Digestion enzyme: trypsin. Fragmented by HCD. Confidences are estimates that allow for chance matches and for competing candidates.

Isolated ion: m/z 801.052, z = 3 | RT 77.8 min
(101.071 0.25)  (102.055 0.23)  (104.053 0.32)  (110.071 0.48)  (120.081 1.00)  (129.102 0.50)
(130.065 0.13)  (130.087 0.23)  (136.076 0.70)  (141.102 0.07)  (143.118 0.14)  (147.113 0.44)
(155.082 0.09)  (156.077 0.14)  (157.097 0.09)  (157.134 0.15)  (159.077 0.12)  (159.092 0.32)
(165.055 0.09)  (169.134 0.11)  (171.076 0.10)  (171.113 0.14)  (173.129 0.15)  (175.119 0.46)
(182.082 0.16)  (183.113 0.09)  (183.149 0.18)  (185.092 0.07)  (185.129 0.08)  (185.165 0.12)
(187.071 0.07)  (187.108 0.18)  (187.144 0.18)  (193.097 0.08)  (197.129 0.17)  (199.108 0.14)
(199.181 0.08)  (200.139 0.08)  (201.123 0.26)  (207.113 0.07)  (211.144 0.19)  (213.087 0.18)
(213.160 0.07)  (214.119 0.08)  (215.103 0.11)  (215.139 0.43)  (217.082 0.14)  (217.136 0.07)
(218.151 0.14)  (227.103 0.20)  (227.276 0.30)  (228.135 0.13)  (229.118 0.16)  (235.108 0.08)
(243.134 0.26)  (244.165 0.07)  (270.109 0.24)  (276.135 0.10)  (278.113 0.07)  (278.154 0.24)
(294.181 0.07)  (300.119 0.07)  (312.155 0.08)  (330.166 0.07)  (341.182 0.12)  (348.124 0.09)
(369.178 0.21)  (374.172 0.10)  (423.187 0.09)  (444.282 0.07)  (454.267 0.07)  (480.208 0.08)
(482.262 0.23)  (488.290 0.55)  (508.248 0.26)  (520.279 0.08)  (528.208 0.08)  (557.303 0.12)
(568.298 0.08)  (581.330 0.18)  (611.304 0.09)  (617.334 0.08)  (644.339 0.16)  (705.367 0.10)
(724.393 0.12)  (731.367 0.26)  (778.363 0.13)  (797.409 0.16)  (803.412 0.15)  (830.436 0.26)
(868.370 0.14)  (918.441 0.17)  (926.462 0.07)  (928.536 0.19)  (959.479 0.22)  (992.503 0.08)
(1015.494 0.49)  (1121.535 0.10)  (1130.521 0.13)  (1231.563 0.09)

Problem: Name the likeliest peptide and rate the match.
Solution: IEPGDVLVTDMTDPDWEPIMK
Probability correct: 99%

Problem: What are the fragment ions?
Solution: {"E immonium": 102.055, "M immonium": 104.053, "y1-H2O+": 129.102, "y1-NH3+": 130.087, "y1+": 147.113, "W immonium": 159.092, "a2+": 215.139, "b2+": 243.134, "int(PGD)": 270.109, "y2+": 278.154, "int(TDM)": 348.124, "int(PGDV)": 369.178, "int(PGDVL)": 482.262, "y4+": 488.290, "y8++": 508.248, "int(PDWE)": 528.208, "int(PGDVLV)": 581.330, "b6+": 611.304, "y5+": 617.334, "b7+": 724.393, "y6+": 803.412, "y7+": 918.441, "y8+": 1015.494, "y9+": 1130.521, "y10+": 1231.563}

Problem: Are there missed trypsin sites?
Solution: It has none.